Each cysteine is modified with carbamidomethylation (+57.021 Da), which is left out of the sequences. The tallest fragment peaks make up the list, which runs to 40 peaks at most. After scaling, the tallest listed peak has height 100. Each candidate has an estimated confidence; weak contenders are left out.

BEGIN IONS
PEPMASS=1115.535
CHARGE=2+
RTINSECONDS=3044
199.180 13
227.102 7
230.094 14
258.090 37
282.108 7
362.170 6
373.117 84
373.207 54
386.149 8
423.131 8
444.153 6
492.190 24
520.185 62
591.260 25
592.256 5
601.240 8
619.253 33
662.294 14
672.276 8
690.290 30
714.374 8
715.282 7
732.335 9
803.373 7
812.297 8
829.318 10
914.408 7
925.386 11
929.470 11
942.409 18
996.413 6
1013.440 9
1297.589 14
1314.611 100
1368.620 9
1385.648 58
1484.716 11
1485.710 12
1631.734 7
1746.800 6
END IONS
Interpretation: IIPCDFVAPCQSQNNLPEK
Posterior probability: 0.90
Lower-ranked matches: none found
PTMs: only the fixed ones; Molecular formula: C96H152N26O31S2; Bonds covered: 7 of 18; Source protein: Glucose-6-phosphate isomerase (GPI, A5XB29); Protein's organism: Phaeodactylum tricornutum; Order taken from the database: I1-C4, D5-F6, P9-Q11, S12-Q13, N14-L16, P17-K19
Interpreted peaks: 199.180 [a2] | 362.170 [int(DFV)] | 373.117 [int(PCD)] | 373.207 [y3] | 386.149 [int(PCQ)] | 423.131 [int(CDF)] | 520.185 [int(PCDF)] | 601.240 [int(PCQSQ)] | 619.253 [int(PCDFV)] | 690.290 [int(PCDFVA)] | 714.374 [y6] | 715.282 [int(PCQSQN)] | 929.470 [y8] | 1297.589 [y11-17] | 1314.611 [y11] | 1368.620 [y12-17] | 1385.648 [y12] | 1484.716 [y13] | 1485.710 [y13 iso1] | 1746.800 [y15]

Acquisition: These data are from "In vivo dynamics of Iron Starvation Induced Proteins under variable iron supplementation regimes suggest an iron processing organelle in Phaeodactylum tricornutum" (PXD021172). Species: Phaeodactylum tricornutum. Experimental condition: material: cells. The peptides come from proteins digested with trypsin. Instrument used: Q Exactive Plus.